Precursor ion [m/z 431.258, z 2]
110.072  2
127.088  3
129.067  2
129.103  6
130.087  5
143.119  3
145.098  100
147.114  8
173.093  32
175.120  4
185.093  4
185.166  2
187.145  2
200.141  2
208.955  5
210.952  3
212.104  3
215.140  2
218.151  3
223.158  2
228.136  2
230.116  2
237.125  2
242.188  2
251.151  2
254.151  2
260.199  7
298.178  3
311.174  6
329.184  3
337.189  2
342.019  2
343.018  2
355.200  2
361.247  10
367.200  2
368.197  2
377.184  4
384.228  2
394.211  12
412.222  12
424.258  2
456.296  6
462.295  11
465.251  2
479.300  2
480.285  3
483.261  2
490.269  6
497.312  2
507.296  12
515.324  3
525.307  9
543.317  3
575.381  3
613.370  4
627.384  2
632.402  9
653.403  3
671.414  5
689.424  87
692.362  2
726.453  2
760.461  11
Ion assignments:
145.10 a2
689.42 y7
173.09 b2
760.46 y8
462.30 y4
361.25 y3
632.40 y6
147.11 y1
260.20 y2
129.10 y1-H2O
671.41 y7-H2O
130.09 y1-NH3
329.18 GGLT internal
575.38 y5
212.10 b3-H2O
129.07 AG internal
228.14 GGL internal
230.12 b3
483.26 b6-H2O
187.15 LT-CO internal
242.19 y2-H2O
215.14 LT internal
Putative peptide: TAGGLTTIK
How sure: near certain
Alternatives: n/a
Cleavages seen: 8 of 8
From protein: Tumor protein p53-inducible nuclear protein 1 (TP53INP1, Q96A56)
Order taken from the database: none

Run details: Derived from Homo sapiens. How were the ions fragmented? By HCD.